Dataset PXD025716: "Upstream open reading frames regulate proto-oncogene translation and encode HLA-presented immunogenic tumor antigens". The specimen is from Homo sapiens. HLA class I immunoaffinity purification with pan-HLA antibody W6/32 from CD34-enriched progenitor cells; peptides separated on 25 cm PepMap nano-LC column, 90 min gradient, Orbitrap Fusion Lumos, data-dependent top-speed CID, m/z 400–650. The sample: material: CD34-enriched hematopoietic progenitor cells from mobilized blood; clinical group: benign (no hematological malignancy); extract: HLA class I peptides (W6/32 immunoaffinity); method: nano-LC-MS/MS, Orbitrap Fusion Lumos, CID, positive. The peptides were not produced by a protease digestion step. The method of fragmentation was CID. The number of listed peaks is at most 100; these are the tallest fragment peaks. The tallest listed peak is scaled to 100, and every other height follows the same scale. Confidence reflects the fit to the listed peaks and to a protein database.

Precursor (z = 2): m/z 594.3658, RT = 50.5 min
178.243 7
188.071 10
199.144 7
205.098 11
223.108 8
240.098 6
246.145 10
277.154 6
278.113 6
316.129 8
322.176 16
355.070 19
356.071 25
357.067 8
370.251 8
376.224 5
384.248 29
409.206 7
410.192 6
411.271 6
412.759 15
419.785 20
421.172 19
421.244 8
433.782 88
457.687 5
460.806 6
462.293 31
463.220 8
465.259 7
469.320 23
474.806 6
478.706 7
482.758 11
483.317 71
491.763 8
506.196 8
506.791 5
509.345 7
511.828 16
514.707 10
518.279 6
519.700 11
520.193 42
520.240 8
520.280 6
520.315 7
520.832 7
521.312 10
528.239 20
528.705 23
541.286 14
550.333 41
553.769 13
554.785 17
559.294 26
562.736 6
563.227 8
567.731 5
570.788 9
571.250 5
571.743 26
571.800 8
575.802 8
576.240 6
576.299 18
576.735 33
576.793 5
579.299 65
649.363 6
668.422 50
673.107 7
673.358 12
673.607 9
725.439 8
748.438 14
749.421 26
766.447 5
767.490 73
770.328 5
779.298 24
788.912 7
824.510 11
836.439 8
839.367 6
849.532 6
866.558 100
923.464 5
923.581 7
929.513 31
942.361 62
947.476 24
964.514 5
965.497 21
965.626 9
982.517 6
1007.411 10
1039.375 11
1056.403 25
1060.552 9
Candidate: KRNIGVVVVGF (confidence 0.99)
Chemical formula: C55H94N16O13; Calculated monoisotopic mass: 1186.7186 Da; Precursor error: -1.3 ppm; Intensity explained: 30%; Cleavages seen: 5 of 10; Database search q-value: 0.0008; Protein match: Serine palmitoyltransferase 2 (SPTLC2, O15270); Location: 488-498; Organism: Homo sapiens; Neutral mass: 1186.717 Da; Order not shown by the fragments: K1-V6
Labelled peaks: y2 = 223.108; y3 = 322.176; b7++ = 384.248; y4 = 421.244; b8++ = 433.782; b9-NH3++ = 474.806; b9++ = 483.317; b10++ = 511.828; y5 = 520.315; b6 = 668.422; b7 = 767.490; b8-NH3 = 849.532; b8 = 866.558; b9 = 965.626
Probably mixed in: QEPKALVSEW (2+, m/z 593.81): y1 = 205.098; y3 = 421.172; y4 = 520.240; b7 = 766.447; y8 = 929.513; b9 = 982.517